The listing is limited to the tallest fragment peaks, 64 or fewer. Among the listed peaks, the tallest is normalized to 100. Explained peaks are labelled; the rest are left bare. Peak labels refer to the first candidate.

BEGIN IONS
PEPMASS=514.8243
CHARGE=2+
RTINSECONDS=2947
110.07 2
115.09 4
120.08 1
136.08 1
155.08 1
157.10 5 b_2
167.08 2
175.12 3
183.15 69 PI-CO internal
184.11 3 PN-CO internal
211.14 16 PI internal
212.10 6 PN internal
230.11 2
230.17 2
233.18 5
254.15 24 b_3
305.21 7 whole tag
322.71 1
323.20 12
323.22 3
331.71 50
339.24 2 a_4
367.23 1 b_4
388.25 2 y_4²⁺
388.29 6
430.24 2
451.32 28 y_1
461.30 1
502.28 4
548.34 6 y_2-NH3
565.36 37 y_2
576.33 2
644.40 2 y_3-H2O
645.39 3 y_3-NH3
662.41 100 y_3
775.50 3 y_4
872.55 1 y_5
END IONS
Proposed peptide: GVPIPNK(tmtpro) (firm)
Mods: a TMTpro tag on K7
Molecular formula: C41[13C]7H82N10[15N]2O12
Monoisotopic mass: 1027.6351 Da
Mass error: -1.0 ppm
Matched intensity: 75%
Bond coverage: 5 of 6
Residues whose order the peaks leave open: G1-V2

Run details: Sample source (organism): Homo sapiens. The protease used was trypsin. Instrument used: Orbitrap Exploris 480. Fragmentation used: HCD.